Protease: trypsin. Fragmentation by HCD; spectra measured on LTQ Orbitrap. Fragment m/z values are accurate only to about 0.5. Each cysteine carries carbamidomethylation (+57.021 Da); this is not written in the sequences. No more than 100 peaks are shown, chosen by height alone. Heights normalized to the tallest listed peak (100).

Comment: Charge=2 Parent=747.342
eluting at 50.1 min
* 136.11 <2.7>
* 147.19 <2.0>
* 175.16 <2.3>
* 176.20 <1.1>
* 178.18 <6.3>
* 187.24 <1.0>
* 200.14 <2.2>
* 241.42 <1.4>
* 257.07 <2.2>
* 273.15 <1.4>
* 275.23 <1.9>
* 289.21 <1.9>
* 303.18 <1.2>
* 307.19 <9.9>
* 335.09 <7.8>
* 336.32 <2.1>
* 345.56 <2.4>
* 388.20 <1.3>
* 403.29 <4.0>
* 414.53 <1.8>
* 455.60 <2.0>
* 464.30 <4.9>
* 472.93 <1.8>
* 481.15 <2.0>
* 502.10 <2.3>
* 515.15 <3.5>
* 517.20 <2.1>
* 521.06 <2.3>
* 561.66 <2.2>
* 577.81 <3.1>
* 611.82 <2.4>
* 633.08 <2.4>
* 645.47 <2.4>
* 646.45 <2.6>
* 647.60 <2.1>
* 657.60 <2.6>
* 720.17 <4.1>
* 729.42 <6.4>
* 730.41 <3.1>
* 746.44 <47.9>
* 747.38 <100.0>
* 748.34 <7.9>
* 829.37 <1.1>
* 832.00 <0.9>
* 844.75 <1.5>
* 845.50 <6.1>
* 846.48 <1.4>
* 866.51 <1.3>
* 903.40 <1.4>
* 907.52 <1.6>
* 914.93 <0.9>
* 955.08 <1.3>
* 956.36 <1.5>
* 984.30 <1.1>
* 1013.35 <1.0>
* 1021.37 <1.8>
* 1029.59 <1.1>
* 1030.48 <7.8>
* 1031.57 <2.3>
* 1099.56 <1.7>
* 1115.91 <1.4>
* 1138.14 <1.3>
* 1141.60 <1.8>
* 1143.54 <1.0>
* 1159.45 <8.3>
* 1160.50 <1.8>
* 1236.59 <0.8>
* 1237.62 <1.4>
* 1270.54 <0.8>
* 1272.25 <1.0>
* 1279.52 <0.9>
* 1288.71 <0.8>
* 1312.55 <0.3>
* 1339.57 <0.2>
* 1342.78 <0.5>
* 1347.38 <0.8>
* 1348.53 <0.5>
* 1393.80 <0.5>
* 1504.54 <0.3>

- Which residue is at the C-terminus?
  Lysine [K].

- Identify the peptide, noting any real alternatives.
  (+42.01)-YEEGQAELEGAQK - fairly confident

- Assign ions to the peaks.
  {"136.11": "immonium Y", "147.19": "y1", "178.18": "a1", "257.07": "y2-H2O", "275.23": "y2", "307.19": "a2", "335.09": "b2", "403.29": "y4", "464.30": "b3", "521.06": "b4", "645.47": "y6", "720.17": "b6", "845.50": "y8", "846.48": "y8 13C", "956.36": "y9-NH3", "1030.48": "y10", "1031.57": "y10 13C", "1141.60": "y11-H2O", "1159.45": "y11", "1160.50": "y11 13C", "1270.54": "y12-H2O", "1288.71": "y12", "1347.38": "b12", "1348.53": "b12 13C"}

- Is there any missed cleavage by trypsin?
  None present.

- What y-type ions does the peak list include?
  y1, y2, y4, y6, y8, y10, y11 and y12.